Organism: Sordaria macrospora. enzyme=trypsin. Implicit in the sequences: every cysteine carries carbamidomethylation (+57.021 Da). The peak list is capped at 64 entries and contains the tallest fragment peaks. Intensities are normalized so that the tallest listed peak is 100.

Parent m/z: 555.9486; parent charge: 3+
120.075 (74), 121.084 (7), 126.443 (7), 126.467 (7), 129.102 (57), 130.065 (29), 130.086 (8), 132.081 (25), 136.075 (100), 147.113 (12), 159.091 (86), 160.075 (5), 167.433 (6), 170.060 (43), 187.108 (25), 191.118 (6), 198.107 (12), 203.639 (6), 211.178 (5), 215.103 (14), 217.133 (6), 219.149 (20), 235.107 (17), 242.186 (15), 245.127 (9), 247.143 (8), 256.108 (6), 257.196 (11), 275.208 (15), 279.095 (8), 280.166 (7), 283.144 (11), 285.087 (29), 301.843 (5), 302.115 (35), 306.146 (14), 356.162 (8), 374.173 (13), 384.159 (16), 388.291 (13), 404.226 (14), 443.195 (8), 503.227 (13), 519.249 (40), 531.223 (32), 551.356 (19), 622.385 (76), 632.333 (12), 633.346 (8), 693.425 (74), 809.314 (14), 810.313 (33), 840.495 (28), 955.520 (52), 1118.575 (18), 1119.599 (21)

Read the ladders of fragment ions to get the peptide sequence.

Precursor: m/z 555.9486; charge: 3+; neutral mass: 1664.824 Da.

y ions: C-terminus first, starting mass water plus a proton (19.018):
y1 147.113: +128.095 = K
y2 275.208: +128.095 = K
y3 388.291: +113.083 = L/I
y4 551.356: +163.065 = Y
y5 622.385: +71.029 = A
y6 693.425: +71.040 = A
y7 840.495: +147.070 = F
y8 955.520: +115.025 = D
y9 1118.575: +163.055 = Y
MH+ - last y ion: 547.26 = a gap (residues unknown)

Sequence with mass gaps: (547.26 Da)YDFAAYLKK. Mass does not tell L from I, so L stands for either.

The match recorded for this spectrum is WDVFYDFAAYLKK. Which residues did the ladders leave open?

- WDVF: calculated 547.243, observed 547.26
Total: 1664.824 Da calculated, 1664.824 Da from the precursor.

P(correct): 0.99
What each peak is:
- 129.102: y1-H2O+
- 130.086: y1-NH3+
- 136.075: Imm-Y
- 147.113: y1+
- 159.091: Imm-W
- 187.108: int DV-CO
- 215.103: int DV
- 219.149: int VF-CO
- 235.107: int AY
- 242.186: int LK
- 247.143: int VF
- 257.196: y2-H2O+
- 275.208: y2+
- 279.095: int YD
- 302.115: b2+
- 306.146: int AAY
- 388.291: y3+
- 551.356: y4+
- 622.385: y5+
- 693.425: y6+
- 840.495: y7+
- 955.520: y8+
- 1118.575: y9+